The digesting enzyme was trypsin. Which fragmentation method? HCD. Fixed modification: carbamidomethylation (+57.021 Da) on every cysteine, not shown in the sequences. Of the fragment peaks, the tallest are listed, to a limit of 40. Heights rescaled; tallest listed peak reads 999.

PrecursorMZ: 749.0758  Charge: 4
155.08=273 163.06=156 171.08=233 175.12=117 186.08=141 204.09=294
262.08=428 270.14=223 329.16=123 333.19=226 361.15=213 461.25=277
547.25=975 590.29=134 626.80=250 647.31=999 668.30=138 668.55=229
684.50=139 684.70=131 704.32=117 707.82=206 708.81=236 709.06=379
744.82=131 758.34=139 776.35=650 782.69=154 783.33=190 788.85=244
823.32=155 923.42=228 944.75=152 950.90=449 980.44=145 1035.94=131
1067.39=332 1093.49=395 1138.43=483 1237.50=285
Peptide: (+42.01)-M(+15.99)TSVSREMRFDMGSNTQNSNEEASAR
Confidence: 25%
Lower-ranked matches: (+42.01)-MTSVSREM(+15.99)RFDMGSNTQNSNEEASAR, 15%; (+42.01)-MTSVSREMRFDM(+15.99)GSNTQNSNEEASAR, 15%
Localization is not certain.
Measured neutral mass: 2992.274 Da
Fragment annotation for the leading candidate:
mz,ion
776.35,y7+
333.19,y3+
758.34,y7-H2O+
744.82,prec-NH3++++
175.12,y1+
704.32,y13++
Probable co-eluting peptide: TCVADESAENCDK, charge 2, m/z 749.79; its peaks: b2+ 262.08, b3+ 361.15, y7+ 823.32, y9+ 1067.39, y10+ 1138.43, y11+ 1237.50